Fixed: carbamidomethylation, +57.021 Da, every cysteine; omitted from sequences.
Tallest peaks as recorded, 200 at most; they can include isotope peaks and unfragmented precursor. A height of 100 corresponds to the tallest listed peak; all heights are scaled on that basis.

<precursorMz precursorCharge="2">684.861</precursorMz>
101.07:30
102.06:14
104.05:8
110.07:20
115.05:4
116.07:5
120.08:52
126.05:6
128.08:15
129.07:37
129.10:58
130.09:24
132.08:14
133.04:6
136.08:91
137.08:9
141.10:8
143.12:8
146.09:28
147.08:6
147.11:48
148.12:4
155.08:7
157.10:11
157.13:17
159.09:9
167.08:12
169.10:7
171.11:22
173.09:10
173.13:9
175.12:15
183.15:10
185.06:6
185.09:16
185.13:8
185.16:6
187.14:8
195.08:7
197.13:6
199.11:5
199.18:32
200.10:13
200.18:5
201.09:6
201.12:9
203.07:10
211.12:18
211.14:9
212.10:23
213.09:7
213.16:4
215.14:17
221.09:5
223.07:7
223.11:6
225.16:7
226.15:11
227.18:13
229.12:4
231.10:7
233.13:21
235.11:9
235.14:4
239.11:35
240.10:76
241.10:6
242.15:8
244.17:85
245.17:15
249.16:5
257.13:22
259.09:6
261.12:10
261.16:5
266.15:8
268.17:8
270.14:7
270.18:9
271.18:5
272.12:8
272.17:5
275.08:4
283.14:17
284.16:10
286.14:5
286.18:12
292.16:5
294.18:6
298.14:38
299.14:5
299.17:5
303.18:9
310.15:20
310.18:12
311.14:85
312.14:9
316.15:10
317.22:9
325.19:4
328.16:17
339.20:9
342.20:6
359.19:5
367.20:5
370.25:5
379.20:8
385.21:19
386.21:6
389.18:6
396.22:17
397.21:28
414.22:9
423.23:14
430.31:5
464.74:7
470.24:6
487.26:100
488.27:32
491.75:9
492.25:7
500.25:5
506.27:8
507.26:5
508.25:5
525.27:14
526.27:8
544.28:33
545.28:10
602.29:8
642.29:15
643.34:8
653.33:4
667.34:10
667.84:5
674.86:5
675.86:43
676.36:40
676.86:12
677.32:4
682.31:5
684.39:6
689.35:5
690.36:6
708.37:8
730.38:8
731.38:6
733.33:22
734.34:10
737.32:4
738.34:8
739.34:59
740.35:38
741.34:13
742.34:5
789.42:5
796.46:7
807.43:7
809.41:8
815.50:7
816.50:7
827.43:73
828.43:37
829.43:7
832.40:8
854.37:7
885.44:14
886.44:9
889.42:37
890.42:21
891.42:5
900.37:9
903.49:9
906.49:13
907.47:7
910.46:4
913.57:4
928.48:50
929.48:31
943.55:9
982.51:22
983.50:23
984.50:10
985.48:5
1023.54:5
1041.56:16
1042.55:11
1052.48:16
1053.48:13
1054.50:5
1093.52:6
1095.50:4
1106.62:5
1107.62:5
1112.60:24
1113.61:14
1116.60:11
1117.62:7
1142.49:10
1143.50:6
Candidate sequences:
#1 QQAITPSVFSYK: 0.99
Mods: none; Molecular formula: C63H97N15O19; Monoisotopic mass: 1367.7085 Da; Matched intensity: 39%; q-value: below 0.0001; Precursor neutral mass: 1367.707 Da
Identified fragments: 101.07 is a1; 120.08 is Imm-F; 129.10 is y1-H2O; 130.09 is y1-NH3; 136.08 is Imm-Y; 137.08 is Imm-Y 13C; 147.11 is y1; 148.12 is y1 13C; 239.11 is b2-H2O; 240.10 is b2-NH3; 241.10 is b2-NH3 13C; 257.13 is b2; 266.15 is internal PSV-H2O; 268.17 is internal AIT-H2O; 284.16 is internal PSV; 286.18 is internal AIT; 292.16 is y2-H2O; 311.14 is b3-NH3; 312.14 is b3-NH3 13C; 328.16 is b3; 379.20 is y3-H2O; 385.21 is internal TPSV; 386.21 is internal TPSV 13C; 397.21 is y3; 414.22 is y7++; 423.23 is b4-H2O; 464.74 is y8++; 525.27 is b5-NH3; 526.27 is y4-H2O; 544.28 is y4; 545.28 is y4 13C; 643.34 is y5; 675.86 is precursor-H2O++; 676.36 is precursor-H2O++ 13C; 676.86 is precursor-H2O++ 13C2; 708.37 is b7-H2O; 730.38 is y6; 731.38 is y6 13C; 807.43 is b8-H2O; 827.43 is y7; 828.43 is y7 13C; 928.48 is y8; 929.48 is y8 13C; 1041.56 is y9; 1112.60 is y10; 1113.61 is y10 13C

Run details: Proteins were cut into peptides with trypsin. Fragmentation was done with HCD.